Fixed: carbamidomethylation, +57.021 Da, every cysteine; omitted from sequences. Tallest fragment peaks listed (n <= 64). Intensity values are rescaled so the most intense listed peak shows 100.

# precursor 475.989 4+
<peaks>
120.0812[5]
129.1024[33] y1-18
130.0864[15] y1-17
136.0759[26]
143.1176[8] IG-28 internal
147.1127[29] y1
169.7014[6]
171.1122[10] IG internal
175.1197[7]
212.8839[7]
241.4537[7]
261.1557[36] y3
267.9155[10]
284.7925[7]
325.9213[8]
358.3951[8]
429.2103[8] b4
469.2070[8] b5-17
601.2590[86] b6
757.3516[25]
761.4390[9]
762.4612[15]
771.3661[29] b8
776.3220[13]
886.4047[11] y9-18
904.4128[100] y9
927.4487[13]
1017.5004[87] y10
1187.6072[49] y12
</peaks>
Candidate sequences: {"KGDQGDIGLIGERGEDGGK": 0.90}
PTMs: none; Calculated monoisotopic mass: 1899.9286 Da; From protein: Collagen alpha-1(IV) chain (LOC113501211, A0A7E5WD26); Protein's organism: Trichoplusia ni

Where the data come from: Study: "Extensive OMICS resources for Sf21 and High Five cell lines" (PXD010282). Species listed for the study: Spodoptera frugiperda and Trichoplusia ni. Sample details: strain: High Five; material: cells; extract: tryptic peptides, high pH reversed-phase prefractionated; method: MaxQuant Andromeda peak list, HCD FTMS. The digesting enzyme was trypsin. Peaks come from MaxQuant's processed lists, in which most multiply charged fragments are given as 1+.